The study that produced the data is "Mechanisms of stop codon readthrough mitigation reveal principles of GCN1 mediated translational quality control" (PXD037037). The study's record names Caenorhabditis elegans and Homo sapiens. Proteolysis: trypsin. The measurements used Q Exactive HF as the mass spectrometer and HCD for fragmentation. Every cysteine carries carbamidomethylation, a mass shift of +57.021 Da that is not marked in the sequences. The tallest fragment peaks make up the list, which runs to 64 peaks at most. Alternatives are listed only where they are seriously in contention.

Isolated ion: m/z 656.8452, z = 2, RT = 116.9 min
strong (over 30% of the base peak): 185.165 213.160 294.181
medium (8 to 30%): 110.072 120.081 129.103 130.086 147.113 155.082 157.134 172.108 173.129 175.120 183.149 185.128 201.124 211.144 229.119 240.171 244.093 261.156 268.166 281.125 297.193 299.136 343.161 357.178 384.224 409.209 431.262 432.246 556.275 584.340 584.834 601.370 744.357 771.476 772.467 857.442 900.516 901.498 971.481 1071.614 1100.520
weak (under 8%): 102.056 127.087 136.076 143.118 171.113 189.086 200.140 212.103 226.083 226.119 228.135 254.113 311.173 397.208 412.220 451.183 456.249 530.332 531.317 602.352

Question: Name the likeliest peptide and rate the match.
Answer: IVENISTFDFK, 0.99

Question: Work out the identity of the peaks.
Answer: Imm-E 102.056, Imm-F 120.081, y1-H2O 129.103, y1-NH3 130.086, y1 147.113, a2 185.165, b2 213.160, y2 294.181, int(VEN) 343.161, int(ENI) 357.178, y3 409.209, int(STFD) 451.183, b4 456.249, y4 556.275, y6 744.357, y7 857.442, y8 971.481, y9 1100.520

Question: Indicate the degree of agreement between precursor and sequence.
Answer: Since the calculated m/z is 656.8428, the error works out to +3.6 ppm.